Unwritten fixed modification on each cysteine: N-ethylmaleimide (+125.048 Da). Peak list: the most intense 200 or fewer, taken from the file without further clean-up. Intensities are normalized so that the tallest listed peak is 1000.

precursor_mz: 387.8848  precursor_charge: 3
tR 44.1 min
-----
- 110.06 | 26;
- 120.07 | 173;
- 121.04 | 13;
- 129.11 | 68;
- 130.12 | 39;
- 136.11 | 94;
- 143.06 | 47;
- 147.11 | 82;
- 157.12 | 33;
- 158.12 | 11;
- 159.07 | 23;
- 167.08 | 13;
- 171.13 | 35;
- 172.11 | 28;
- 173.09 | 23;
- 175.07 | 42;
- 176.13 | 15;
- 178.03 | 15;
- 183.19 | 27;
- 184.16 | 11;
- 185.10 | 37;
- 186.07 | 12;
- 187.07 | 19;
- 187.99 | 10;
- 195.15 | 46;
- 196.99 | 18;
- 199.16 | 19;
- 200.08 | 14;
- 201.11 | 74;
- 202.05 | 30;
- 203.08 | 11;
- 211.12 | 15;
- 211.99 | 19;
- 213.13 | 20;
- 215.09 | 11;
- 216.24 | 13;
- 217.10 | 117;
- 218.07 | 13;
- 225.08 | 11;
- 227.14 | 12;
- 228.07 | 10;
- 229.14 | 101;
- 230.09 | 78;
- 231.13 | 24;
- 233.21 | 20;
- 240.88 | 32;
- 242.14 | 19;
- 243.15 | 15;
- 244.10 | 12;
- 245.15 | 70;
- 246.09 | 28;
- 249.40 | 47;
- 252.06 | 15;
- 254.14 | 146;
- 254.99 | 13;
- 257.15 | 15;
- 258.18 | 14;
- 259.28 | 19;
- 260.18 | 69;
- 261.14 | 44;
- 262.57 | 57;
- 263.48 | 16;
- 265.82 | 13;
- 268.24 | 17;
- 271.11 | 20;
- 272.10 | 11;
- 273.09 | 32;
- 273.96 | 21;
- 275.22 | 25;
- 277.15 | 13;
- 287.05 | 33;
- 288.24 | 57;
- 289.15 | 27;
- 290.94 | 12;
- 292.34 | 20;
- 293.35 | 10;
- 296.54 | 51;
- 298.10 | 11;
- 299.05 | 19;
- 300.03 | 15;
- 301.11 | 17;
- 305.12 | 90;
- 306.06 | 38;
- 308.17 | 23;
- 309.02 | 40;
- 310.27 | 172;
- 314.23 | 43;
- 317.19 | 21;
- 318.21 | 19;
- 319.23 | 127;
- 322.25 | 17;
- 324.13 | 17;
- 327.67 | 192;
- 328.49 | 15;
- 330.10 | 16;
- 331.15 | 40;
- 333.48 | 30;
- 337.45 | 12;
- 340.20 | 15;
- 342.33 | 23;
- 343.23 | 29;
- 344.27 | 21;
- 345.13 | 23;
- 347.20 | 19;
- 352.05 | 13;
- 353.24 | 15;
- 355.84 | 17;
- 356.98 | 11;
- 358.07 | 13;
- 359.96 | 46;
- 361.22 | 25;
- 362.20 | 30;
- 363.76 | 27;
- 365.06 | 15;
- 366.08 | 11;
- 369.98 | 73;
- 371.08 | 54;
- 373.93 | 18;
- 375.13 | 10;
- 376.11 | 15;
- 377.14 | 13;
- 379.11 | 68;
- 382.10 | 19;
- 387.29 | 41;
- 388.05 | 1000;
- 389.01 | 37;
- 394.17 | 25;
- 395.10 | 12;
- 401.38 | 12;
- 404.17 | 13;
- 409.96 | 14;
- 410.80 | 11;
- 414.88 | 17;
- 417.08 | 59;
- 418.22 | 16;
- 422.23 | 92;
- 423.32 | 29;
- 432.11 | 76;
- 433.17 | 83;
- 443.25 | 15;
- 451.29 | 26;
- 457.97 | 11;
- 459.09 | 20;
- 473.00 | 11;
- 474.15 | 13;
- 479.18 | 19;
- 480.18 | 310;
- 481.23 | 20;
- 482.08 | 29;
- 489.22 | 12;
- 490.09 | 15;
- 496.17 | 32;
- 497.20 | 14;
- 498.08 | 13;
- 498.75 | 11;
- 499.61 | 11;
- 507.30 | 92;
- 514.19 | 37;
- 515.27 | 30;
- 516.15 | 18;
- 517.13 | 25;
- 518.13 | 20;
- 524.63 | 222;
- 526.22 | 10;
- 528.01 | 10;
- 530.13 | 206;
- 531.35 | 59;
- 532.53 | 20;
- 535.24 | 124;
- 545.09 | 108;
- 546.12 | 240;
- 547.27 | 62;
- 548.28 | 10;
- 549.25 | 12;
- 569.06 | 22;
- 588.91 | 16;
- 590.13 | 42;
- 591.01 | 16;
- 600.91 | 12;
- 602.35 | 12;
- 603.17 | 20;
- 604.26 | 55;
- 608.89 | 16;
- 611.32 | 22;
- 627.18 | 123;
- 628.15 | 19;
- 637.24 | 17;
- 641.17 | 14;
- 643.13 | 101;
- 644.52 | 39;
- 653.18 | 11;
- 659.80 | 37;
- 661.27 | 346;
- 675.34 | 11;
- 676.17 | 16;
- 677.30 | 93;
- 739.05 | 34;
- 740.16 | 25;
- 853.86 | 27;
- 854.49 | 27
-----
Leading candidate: LGHNLFGLYK
Confidence: 0.99
Modified residues: none
Monoisotopic mass: 1160.6342 Da
Bonds covered: 8 of 9
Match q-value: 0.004
Neutral mass: 1160.633 Da
Residues whose order the peaks leave open: G7-L8
Fragment ions: 480.18 [y4] | 524.63 [y9++] | 120.07 [imm. F] | 310.27 [y2] | 535.24 [b5] | 627.18 [y5] | 136.11 [imm. Y] | 422.23 [b4] | 147.11 [y1] | 129.11 [y1-H2O] | 143.06 [a2] | 314.23 [y5++] | 171.13 [b2] | 496.17 [y8++] | 854.49 [y7] | 110.06 [imm. H] | 308.17 [b3] | 481.23 [y4 M+1] | 628.15 [y5 M+1]

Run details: Protease used: trypsin. Which instrument and fragmentation? Orbitrap Fusion Lumos and HCD. Fragment masses are of low resolution, good to about 0.5 m/z.